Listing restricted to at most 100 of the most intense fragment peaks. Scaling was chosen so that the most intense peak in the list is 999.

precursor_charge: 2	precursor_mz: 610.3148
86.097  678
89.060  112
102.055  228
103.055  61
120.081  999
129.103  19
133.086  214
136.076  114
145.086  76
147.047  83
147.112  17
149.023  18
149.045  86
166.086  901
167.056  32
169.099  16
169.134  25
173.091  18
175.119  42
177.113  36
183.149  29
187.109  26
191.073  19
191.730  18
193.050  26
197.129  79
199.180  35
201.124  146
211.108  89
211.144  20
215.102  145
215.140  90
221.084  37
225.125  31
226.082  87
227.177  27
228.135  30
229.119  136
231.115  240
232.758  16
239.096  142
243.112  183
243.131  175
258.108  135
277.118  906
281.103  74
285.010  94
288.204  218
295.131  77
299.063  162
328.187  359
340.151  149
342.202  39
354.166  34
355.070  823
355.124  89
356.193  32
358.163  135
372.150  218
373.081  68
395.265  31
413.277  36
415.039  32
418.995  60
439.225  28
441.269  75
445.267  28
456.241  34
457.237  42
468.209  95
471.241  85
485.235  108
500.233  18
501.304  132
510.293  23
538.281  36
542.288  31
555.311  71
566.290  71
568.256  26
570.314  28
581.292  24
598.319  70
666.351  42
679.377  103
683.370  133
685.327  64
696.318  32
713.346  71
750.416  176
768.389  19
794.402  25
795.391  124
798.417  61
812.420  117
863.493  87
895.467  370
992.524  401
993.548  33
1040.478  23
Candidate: VDLLNQEIEF
ID confidence: almost certain
Alternative assignments: n/a
Mods: none
Precursor error: +1.5 ppm
Matched intensity: 44%
Bond coverage: 8 of 9
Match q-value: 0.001
Protein: Keratin, type II cytoskeletal 2 epidermal (KRT2, P35908)
Position in protein: 303-312
Measured neutral mass: 1218.615 Da
Ion assignments: imm. L/I = 86.097; imm. E = 102.055; imm. F = 120.081; y1 = 166.086; a2 = 187.109; b2 = 215.102; y2-H2O = 277.118; y2 = 295.131; b3 = 328.187; internal DLL = 342.202; internal LNQ = 356.193; internal NQE = 372.150; a4 = 413.277; b4 = 441.269; internal LNQE = 485.235; internal QEIE = 500.233; b5-NH3 = 538.281; b5 = 555.311; b6-NH3 = 666.351; b6 = 683.370; b7-H2O = 794.402; b7-NH3 = 795.391; b7 = 812.420

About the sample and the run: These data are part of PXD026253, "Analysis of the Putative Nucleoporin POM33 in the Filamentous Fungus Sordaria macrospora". organism=Sordaria macrospora. The protein sample was treated with trypsin for digestion. Tandem mass spectra were obtained on Q Exactive HF. Fragments with a clear isotope pattern were recalculated as singly charged ions.